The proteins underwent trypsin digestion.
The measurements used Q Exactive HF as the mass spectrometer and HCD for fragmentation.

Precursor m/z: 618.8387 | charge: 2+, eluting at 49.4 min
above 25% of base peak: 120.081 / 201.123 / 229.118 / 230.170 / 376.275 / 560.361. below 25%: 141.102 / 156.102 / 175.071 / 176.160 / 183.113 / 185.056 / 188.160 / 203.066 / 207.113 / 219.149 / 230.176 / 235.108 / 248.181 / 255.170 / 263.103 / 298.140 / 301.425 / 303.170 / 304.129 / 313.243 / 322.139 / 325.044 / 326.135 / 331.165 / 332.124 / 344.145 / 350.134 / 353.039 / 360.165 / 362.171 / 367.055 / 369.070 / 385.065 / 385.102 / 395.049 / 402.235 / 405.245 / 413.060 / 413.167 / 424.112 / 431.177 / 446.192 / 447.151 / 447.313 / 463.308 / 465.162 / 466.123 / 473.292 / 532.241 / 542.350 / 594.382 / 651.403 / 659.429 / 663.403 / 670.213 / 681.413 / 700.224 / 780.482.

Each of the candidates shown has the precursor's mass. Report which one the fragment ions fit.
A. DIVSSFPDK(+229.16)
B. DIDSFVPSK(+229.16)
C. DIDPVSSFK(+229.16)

B; DIDSFVPSK(+229.16). Number of matched b and y ions: 2 for A, 7 for B and 3 for C.

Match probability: 0.99
Fragment annotation:
y_1: 376.275
y_2: 463.308
y_3: 560.361
y_4: 659.429
b_2: 229.118
b_3: 344.145
b_4: 431.177
y_3-H2O: 542.350
b_3-H2O: 326.135
b_4-H2O: 413.167
a_2: 201.123
internal-DS-CO: 175.071
internal-DS-H2O: 185.056
internal-DS: 203.066
internal-SF-CO: 207.113
internal-SF: 235.108
internal-DSF-H2O: 332.124
internal-DSF: 350.134
immonium F: 120.081
intact tag: 230.170